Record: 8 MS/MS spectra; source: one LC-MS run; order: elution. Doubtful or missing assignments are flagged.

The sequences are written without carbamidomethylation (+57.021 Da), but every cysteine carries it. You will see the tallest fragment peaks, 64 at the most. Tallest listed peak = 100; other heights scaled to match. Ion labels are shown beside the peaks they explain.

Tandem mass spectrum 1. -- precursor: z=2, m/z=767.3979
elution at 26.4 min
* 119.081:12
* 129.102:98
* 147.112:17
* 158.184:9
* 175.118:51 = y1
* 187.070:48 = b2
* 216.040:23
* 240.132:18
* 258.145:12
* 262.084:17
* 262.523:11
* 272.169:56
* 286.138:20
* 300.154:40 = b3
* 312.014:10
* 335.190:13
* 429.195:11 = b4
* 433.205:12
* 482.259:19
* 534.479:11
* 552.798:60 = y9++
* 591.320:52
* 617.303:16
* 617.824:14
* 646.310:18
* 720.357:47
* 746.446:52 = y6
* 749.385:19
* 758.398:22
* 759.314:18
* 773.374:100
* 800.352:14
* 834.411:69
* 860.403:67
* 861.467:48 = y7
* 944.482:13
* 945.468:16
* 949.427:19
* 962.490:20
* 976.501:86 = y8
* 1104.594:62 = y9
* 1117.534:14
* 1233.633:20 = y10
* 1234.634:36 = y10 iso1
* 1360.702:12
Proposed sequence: DALEKDDTTIQKR with an M+1 precursor
How sure: 99%
Mods: none
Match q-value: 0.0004
Protein's organism: Mytilus edulis

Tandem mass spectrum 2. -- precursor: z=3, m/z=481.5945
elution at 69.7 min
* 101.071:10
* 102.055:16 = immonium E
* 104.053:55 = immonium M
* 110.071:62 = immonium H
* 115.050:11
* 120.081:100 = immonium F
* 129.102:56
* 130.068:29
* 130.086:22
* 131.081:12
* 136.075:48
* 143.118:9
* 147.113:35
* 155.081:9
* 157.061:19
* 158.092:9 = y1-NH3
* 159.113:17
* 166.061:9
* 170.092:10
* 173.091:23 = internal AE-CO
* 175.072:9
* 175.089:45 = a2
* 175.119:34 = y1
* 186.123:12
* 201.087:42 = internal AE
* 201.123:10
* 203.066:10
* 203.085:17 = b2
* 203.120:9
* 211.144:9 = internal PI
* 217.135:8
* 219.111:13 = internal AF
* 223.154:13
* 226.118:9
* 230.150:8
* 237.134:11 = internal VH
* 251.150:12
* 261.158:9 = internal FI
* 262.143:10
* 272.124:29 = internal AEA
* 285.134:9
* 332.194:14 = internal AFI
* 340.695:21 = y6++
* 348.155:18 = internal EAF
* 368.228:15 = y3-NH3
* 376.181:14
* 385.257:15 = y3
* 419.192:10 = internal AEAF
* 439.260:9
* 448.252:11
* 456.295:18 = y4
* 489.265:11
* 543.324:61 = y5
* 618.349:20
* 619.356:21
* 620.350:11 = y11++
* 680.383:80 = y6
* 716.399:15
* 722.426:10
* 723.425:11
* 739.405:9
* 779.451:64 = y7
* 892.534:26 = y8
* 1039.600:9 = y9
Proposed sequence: MAEAFIVHSAPIR with an M+1 precursor
How sure: 99%
Mods: none
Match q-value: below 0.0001
Protein's organism: Mytilus edulis

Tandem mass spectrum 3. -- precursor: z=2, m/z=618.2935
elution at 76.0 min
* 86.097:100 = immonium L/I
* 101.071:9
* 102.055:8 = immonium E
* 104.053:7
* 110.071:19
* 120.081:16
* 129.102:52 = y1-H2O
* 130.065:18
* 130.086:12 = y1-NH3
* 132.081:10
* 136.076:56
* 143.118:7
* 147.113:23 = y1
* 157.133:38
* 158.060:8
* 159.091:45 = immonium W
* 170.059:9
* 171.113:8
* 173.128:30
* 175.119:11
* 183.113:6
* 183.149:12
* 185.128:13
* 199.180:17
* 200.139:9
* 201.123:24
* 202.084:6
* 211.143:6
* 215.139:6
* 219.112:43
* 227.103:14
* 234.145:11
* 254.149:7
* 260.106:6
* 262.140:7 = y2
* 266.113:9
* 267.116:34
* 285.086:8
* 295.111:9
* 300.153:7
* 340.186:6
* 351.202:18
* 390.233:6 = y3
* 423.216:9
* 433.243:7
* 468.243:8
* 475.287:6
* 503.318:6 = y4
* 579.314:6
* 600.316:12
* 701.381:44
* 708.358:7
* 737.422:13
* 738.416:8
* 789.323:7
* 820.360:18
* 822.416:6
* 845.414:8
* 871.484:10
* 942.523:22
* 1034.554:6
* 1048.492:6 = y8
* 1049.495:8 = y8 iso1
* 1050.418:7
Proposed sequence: WDEWDLKDK with an M+1 precursor
How sure: 85%
Also possible: anything else [15%]
Mods: none
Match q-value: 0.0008

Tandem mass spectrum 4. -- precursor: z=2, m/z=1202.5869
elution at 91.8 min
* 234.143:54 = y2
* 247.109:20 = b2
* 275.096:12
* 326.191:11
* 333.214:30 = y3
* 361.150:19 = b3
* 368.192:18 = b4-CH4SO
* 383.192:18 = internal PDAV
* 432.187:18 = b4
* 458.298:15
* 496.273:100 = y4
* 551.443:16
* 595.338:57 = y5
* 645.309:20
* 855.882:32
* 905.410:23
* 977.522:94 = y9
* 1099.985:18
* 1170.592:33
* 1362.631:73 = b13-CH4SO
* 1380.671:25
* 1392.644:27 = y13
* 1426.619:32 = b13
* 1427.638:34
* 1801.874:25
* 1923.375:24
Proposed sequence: M[+15.9949]VNAPVFHVNADDPDAVVYVSK with an M+1 precursor
How sure: 90%
Mods: oxidation on M1
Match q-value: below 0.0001
Protein's organism: Mytilus edulis

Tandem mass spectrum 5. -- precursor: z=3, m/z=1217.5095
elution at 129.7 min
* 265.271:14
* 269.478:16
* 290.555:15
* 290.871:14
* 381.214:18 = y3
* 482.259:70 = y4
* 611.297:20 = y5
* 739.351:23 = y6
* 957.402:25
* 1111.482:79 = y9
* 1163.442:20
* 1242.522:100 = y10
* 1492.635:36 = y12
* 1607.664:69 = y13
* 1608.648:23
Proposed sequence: N[+0.9840]LDTPSSSESAESISCYTIDSYMEDQQETFSK
How sure: 80%
Also possible: NLDTPSSSESAESISCYTIDSYMEDQQETFSK with an M+1 precursor [10%]
A deamidated peptide is hard to tell from a heavier isotope of the unmodified one.

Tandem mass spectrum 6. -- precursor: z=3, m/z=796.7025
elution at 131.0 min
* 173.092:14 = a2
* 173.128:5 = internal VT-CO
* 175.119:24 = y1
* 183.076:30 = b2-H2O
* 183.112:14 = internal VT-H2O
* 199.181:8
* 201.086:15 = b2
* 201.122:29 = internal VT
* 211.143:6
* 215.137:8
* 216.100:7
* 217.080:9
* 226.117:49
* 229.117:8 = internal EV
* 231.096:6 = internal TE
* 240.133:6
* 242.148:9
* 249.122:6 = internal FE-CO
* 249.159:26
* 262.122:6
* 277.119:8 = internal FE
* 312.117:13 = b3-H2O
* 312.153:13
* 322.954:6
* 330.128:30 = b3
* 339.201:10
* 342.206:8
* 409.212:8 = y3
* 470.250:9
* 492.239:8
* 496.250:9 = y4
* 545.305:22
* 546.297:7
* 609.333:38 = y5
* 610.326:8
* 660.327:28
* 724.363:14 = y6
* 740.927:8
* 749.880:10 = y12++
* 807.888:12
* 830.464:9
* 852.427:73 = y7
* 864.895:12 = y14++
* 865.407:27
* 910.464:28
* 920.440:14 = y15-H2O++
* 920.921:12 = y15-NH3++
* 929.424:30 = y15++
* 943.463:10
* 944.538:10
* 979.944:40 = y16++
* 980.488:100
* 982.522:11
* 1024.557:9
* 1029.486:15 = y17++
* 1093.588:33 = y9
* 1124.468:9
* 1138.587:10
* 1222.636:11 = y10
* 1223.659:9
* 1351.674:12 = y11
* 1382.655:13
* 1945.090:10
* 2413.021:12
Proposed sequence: EAEVTEDDFEEIKQDISSFR with an M+1 precursor
How sure: 99%
Mods: none
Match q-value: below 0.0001
Protein's organism: Mytilus edulis

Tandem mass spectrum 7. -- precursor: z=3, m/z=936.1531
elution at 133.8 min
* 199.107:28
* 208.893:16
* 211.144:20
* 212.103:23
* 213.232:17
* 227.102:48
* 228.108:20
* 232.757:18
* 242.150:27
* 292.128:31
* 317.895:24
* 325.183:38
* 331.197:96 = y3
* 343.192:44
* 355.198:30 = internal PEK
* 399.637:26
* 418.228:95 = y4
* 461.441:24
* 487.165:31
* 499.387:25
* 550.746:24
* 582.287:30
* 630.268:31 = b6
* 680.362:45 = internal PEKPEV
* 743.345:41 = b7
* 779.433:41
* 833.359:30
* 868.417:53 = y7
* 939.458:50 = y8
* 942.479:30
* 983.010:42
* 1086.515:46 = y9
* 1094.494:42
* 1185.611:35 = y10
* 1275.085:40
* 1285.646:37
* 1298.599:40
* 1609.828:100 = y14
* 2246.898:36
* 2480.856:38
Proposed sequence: TGLEDNIVPEKPEVVVFATYWSPSK with an M+1 precursor
How sure: 90%
Mods: none
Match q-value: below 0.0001
Protein's organism: Mytilus edulis

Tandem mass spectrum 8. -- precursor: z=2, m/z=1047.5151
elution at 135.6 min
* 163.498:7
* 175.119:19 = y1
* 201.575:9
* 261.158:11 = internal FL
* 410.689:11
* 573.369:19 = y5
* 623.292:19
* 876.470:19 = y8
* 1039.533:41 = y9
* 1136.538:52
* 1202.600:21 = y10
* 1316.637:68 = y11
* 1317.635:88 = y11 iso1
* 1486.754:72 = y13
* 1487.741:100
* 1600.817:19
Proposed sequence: GSSDFLGINYYTSDIATLR with an M+1 precursor
How sure: 85%
Also possible: GSSDFLGIN[+0.9840]YYTSDIATLR [5%]
A deamidated peptide is hard to tell from a heavier isotope of the unmodified one.
Mods: none
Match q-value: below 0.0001
Protein's organism: Mytilus edulis

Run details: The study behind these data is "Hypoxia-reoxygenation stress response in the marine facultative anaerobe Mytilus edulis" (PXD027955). The sample was sourced from Mytilus edulis. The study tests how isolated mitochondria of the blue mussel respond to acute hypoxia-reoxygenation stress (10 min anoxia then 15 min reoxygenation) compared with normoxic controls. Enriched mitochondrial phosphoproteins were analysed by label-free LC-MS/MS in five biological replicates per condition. Digestion: trypsin. The spectra were recorded on Q Exactive.